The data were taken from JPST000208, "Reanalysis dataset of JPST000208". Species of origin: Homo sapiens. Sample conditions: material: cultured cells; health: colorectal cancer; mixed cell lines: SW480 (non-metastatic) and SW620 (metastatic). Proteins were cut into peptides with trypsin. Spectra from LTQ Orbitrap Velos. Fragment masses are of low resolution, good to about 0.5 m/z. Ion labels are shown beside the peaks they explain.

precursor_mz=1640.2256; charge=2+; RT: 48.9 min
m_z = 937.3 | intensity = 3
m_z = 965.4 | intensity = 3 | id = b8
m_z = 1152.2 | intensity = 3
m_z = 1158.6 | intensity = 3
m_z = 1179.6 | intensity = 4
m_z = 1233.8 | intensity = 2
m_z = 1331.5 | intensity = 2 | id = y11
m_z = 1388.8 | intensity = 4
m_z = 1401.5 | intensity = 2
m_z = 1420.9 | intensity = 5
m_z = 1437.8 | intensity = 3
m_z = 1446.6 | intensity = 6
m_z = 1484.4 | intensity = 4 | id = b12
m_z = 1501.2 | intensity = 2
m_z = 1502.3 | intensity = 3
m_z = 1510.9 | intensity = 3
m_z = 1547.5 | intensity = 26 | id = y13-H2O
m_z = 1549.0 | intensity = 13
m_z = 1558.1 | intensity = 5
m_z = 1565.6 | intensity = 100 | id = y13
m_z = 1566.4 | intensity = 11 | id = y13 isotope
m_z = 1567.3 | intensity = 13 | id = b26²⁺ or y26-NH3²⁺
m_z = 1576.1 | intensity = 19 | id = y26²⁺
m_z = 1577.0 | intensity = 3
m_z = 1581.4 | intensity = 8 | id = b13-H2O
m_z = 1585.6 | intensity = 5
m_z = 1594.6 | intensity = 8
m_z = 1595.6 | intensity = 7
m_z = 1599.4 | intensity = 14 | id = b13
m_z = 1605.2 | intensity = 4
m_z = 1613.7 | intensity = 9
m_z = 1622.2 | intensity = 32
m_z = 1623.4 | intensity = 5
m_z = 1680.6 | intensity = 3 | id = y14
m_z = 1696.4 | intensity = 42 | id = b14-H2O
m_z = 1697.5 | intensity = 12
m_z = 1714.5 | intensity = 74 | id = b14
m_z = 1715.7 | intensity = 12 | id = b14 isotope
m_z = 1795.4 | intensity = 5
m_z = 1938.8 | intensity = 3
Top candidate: EYEATLEEC(cam)C(cam)AKDDPHAC(cam)YSTVFDKLK
Estimated probability: 90%
Mods: carbamidomethylation on C9, carbamidomethylation on C10 and carbamidomethylation on C18; Error: +4.9 ppm; Matched intensity: 68%; Bonds covered: 6 of 26; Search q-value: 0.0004; From protein: Albumin (ALB, P02769); Species: Bos taurus; Observed mass: 3278.437 Da; Residues the ladder does not order: Y2-E8, C9-K12, P15-H16, A17-K27